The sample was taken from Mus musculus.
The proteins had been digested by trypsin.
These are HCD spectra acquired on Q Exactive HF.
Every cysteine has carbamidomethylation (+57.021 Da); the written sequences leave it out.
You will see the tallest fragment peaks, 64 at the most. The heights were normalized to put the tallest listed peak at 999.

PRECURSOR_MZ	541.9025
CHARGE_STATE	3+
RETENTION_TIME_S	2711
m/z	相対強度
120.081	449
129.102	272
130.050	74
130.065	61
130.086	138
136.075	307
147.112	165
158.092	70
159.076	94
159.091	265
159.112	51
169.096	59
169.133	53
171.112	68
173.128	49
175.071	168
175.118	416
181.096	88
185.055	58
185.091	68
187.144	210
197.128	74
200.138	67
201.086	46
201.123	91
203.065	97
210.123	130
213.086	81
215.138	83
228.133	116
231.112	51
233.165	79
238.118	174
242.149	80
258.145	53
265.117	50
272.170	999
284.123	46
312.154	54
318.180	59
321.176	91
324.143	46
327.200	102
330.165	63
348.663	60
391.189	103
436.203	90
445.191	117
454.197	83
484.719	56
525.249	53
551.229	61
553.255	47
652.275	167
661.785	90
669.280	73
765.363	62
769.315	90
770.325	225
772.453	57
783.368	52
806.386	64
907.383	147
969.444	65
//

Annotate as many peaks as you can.
| m/z | ion |
|---|---|
| 175.118 | y1 |
| 391.189 | y3 |
| 669.280 | y5 |
| 770.325 | y6 |
| 907.383 | y7 |
| 454.197 | y7^2+ |
| 661.785 | y11^2+ |
| 203.065 | b2 |
| 158.092 | y1-NH3 |
| 445.191 | y7-H2O^2+ |
| 185.055 | b2-H2O |
| 284.123 | b3-H2O |
| 175.071 | a2 |
| 258.145 | int VSA |
| 136.075 | imm. Y |
| 159.091 | imm. W |

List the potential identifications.
1) DSVSAAWHTYDTDR, 99%

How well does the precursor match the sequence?
Referenced to the computed m/z of 541.9060, the error is -6.4 ppm.

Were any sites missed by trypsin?
No missed cleavages.